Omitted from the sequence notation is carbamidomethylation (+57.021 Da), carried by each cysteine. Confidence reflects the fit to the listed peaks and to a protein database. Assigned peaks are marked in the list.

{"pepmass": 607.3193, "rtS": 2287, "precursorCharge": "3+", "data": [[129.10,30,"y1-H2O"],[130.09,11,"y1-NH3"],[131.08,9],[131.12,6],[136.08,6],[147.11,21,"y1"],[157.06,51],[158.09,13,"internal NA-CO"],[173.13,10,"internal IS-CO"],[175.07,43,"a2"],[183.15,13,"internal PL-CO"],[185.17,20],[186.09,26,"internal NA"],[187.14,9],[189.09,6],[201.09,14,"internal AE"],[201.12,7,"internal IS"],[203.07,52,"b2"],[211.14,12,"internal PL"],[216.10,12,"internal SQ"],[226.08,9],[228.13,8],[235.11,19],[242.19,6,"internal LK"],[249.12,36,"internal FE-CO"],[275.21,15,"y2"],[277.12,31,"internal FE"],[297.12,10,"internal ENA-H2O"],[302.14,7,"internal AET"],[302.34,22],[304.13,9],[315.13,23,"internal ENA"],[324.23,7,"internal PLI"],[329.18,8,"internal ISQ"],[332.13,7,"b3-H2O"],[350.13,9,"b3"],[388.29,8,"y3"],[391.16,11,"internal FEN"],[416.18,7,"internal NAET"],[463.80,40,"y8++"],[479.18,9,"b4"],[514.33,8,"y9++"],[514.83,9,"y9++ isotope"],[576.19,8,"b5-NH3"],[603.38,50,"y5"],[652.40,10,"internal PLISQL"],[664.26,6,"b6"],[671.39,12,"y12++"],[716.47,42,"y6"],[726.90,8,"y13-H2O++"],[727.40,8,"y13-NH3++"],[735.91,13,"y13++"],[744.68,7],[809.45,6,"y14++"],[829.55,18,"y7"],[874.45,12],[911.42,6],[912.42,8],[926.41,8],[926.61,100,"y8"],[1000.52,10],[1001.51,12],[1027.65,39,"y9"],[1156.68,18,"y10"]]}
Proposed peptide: SDFENAETPLISQLKK (99%)
Modifications: none
Intensity explained: 78%
Cleavages seen: 12 of 15
Observed mass: 1818.936 Da
Residues the ladder does not order: S1-D2, N5-A6, S12-Q13

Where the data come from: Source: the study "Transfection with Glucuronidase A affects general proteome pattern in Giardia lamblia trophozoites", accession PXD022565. The biological source of the sample is Giardia duodenalis assemblage B. Experimental condition: strain: WBC6; material: trophozoites; genotype: wild type (untransfected); medium: modified TYI-S-33. The digestion used trypsin. The spectra come from Q Exactive HF, and fragmentation was by HCD.